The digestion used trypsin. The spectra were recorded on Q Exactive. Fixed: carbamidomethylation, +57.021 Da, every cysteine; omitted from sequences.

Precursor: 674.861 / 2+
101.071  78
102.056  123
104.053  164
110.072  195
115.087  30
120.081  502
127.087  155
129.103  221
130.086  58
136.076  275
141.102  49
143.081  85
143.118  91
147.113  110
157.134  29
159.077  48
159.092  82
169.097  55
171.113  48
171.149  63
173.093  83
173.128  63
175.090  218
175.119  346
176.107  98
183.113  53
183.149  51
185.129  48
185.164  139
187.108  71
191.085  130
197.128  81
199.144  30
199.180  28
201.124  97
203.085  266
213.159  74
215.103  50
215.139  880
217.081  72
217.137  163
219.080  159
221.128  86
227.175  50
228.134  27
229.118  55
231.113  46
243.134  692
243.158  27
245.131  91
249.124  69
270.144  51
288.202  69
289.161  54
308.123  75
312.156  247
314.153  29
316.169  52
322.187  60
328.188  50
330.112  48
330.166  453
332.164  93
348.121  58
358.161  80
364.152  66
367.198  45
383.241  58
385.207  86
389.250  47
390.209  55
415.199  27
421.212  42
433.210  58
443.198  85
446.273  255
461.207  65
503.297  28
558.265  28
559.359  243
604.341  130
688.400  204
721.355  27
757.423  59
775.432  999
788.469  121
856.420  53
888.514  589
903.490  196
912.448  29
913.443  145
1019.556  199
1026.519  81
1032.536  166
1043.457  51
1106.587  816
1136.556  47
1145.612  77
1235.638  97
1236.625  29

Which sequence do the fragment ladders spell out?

Given a precursor m/z of 674.861 and a charge of 2+, the neutral mass equals 1347.707 Da.

y series, C-terminal residue first, counted from water plus a proton (19.018):
y1 175.119: +156.101 = R
y2 288.202: +113.083 = L/I
y3 389.250: +101.048 = T
y4 446.273: +57.023 = G
y5 559.359: +113.086 = L/I
y6 688.400: +129.041 = E
y7 775.432: +87.032 = S
y8 888.514: +113.082 = L/I
y9 1019.556: +131.042 = M
y10 1106.587: +87.031 = S
y11 1235.638: +129.051 = E
Gap from the last y ion to MH+: 113.08 = L/I

Beginning at a proton (1.007), read the b ions from the N-terminus:
b2 243.134: +242.127 = possibly E + L/I, or K + N (order not shown)
b3 330.166: +87.032 = S
b4 461.207: +131.041 = M

Peptide matched to the spectrum: LESMLSELGTLR, computed mass 1347.707 Da. Note that the steps do not separate L from I.

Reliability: secure
Assignments: [(175.119, "y1"), (288.202, "y2"), (389.250, "y3"), (446.273, "y4"), (559.359, "y5"), (688.400, "y6"), (775.432, "y7"), (888.514, "y8"), (1019.556, "y9"), (1106.587, "y10"), (1235.638, "y11"), (243.134, "b2"), (330.166, "b3"), (461.207, "b4"), (757.423, "y7-H2O"), (312.156, "b3-H2O"), (443.198, "b4-H2O"), (215.139, "a2"), (433.210, "a4"), (143.118, "internal-LG-CO"), (159.077, "internal-GT"), (171.113, "internal-LG"), (173.128, "internal-LS-CO"), (183.113, "internal-LS-H2O"), (191.085, "internal-SM-CO"), (201.124, "internal-LS"), (217.081, "internal-ES"), (217.137, "internal-ML-CO"), (219.080, "internal-SM"), (245.131, "internal-ML"), (314.153, "internal-SML-H2O"), (330.112, "internal-ESM-H2O"), (332.164, "internal-SML"), (348.121, "internal-ESM"), (102.056, "imm E"), (104.053, "imm M")]